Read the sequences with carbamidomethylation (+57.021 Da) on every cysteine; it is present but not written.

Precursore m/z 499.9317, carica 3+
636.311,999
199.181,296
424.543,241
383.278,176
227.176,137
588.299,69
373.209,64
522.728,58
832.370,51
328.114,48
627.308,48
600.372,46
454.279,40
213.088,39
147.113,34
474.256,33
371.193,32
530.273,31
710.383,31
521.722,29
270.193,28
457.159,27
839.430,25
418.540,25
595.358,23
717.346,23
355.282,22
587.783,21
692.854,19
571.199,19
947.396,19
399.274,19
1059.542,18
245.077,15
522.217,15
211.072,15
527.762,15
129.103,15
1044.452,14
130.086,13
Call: VKLLPDDENTPEK
Assignment confidence: 90%
Mods: none
Molecular formula: C65H108N16O24
Theoretical neutral mass: 1496.7722 Da
Share of listed intensity explained: 14%
Source protein: Recoverin (RCVRN, P35243)
Location: 138-150
Taxon: Homo sapiens
Order taken from the database: V1-L4, P11-E12
Marked peaks:
mz,ion
129.103,y1-H2O
130.086,y1-NH3
147.113,y1
373.209,y3
474.256,y4
522.728,y9²⁺
588.299,y5
717.346,y6
832.370,y7
947.396,y8
1044.452,y9

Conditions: Sample organism: Homo sapiens. Fragmentation was done with HCD.